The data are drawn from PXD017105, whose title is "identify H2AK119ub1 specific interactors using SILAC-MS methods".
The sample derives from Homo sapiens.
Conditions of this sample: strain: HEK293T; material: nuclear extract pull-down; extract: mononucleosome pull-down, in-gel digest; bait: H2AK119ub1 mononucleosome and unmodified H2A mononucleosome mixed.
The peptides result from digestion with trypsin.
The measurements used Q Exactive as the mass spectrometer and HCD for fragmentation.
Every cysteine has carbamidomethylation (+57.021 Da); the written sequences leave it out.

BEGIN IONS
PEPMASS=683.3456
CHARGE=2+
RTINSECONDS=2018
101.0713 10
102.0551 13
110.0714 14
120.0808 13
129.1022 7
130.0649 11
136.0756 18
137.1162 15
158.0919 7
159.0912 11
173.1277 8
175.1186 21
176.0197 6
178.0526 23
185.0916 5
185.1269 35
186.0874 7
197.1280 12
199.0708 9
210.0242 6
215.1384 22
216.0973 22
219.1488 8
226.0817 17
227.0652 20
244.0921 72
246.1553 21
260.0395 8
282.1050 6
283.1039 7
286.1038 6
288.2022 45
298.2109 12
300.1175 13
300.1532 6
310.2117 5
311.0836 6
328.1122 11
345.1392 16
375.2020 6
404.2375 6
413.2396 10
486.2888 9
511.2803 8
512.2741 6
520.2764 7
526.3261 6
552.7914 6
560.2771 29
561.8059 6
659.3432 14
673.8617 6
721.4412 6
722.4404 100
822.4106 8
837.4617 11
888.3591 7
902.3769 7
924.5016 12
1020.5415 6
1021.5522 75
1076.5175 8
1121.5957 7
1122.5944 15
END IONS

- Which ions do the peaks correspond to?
  y1 = 185.1269, y2 = 300.1532, y3 = 413.2396, y4 = 526.3261, y6 = 722.4404, y7 = 837.4617, y8 = 924.5016, y9 = 1021.5522, y9^2 = 511.2803, y10 = 1122.5944, y10^2 = 561.8059, b2 = 244.0921, b3 = 345.1392, b2-18 = 226.0817, b2-17 = 227.0652, b3-17 = 328.1122, a2 = 216.0973, int PS = 185.0916, int PV = 197.1280, int PSD-18 = 282.1050, int PSD = 300.1175, int PVI = 310.2117, imm(E) = 102.0551

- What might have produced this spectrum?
  NETPSDPVIIDR(+10)
ID confidence: 99%

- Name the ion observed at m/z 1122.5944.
  Ion: y10. m/z: 1122.5944. Corresponds to the last 10 residues (TPSDPVIIDR), charge 1+.